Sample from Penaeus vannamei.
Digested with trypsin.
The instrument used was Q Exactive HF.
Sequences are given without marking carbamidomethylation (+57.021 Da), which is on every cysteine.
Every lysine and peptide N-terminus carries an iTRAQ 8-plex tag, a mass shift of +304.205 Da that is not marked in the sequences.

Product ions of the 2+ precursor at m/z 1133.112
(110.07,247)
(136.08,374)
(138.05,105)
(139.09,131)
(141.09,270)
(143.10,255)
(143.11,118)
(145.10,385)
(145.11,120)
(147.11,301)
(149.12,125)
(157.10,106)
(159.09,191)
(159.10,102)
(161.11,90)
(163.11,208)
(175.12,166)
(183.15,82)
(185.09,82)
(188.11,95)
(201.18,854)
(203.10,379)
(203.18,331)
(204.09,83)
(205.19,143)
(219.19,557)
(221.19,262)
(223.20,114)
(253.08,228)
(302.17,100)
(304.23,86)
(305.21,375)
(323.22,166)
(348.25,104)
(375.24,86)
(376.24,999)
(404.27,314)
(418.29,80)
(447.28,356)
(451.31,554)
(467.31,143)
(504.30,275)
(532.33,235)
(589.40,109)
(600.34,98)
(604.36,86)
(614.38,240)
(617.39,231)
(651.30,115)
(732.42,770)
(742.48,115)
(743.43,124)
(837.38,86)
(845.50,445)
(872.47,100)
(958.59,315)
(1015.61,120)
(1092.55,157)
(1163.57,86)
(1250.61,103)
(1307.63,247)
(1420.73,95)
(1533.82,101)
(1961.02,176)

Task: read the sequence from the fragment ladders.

The neutral mass is 2264.209 Da for the 2+ precursor at m/z 1133.112.

The y series goes from the C-terminus, and its starting value is water plus a proton (19.018):
y1 451.31: +432.29 = K(+304.21)
y2 614.38: +163.07 = Y
y3 743.43: +129.05 = E
y4 872.47: +129.04 = E
y6 1092.55: +220.08 = maybe G + Y; order not shown
y8 1250.61: +158.06 = maybe A + S, or G + T; order not shown
y9 1307.63: +57.02 = G
y10 1420.73: +113.10 = L/I
y11 1533.82: +113.09 = L/I
From the end of the y ladder to the whole peptide (MH+): 731.40 = unidentified residues

With a proton (1.007) as the starting point, the b ladder from the N-terminus reads:
b1 376.24: +375.23 = A with the terminal +304.21
b2 447.28: +71.04 = A
b3 504.30: +57.02 = G
b4 617.39: +113.09 = L/I
b5 732.42: +115.03 = D
b6 845.50: +113.08 = L/I
b7 958.59: +113.09 = L/I
b8 1015.61: +57.02 = G

These steps get as far as AAGLDLLG<gap 158.06><gap 220.08>EEYK, leaving the gaps open. L = Leu or Ile.

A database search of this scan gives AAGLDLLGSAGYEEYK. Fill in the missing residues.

158.06 Da is SA, whose residues add up to 158.069.
220.08 Da is GY, whose residues add up to 220.085.
Peptide mass: 2264.215 Da (calculated).

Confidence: 99%
Peak labels: 136.08 is imm. Y, 348.25 is a1+, 376.24 is b1+, 447.28 is b2+, 451.31 is y1+, 504.30 is b3+, 589.40 is a4+, 614.38 is y2+, 617.39 is b4+, 732.42 is b5+, 743.43 is y3+, 845.50 is b6+, 872.47 is y4+, 958.59 is b7+, 1015.61 is b8+, 1092.55 is y6+, 1163.57 is y7+, 1250.61 is y8+, 1307.63 is y9+, 1420.73 is y10+, 1533.82 is y11+